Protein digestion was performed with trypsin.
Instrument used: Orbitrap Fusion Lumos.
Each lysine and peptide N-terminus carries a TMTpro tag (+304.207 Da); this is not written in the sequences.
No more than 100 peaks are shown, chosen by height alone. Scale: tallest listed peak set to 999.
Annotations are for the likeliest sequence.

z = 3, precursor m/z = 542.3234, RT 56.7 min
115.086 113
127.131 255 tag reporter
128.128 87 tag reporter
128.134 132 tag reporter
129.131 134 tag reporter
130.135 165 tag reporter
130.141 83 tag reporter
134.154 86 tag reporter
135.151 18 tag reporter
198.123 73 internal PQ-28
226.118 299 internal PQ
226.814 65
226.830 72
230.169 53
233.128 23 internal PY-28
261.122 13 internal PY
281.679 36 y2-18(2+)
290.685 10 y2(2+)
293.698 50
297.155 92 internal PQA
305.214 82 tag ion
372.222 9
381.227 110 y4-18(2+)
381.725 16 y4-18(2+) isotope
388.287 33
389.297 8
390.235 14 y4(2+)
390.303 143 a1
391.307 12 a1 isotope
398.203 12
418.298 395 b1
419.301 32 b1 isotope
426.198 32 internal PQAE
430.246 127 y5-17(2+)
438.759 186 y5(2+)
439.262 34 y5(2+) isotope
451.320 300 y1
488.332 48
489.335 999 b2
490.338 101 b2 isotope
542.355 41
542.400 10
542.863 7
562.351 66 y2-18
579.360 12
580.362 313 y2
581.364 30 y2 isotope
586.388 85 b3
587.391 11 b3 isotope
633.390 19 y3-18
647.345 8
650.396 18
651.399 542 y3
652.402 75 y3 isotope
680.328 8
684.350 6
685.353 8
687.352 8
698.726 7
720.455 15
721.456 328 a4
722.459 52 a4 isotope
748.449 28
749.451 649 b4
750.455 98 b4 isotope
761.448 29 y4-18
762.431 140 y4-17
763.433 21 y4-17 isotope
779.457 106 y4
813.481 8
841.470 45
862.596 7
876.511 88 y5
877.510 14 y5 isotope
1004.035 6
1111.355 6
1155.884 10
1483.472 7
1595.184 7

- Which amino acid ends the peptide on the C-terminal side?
  K, lysine.

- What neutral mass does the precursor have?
  By the relation M = (m/z − 1.00728) × 3, M is 1623.948 Da.

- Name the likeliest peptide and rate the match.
  IAPYPQAEK
ID confidence: almost certain